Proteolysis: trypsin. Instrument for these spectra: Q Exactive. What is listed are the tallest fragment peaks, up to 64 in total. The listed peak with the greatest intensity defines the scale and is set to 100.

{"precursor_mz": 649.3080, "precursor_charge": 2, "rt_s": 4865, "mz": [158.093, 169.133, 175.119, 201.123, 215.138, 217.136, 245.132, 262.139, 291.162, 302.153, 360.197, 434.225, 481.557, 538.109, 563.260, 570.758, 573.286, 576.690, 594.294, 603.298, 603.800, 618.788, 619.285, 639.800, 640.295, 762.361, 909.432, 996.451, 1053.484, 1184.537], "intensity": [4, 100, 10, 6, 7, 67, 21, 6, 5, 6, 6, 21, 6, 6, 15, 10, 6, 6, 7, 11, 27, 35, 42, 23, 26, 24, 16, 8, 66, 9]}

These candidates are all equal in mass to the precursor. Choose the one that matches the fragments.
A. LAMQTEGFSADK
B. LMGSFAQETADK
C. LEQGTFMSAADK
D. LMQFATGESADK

B fits best. The b and y ion matches total 2 for A, 10 for B, 2 for C and 4 for D.

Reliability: 99%
Explained peaks: y2 262.139 | y4 434.225 | y5 563.260 | y7 762.361 | y8 909.432 | y9 996.451 | y10 1053.484 | y11 1184.537 | b2 245.132 | b3 302.153 | a2 217.136 | precursor-H2O²⁺ 640.295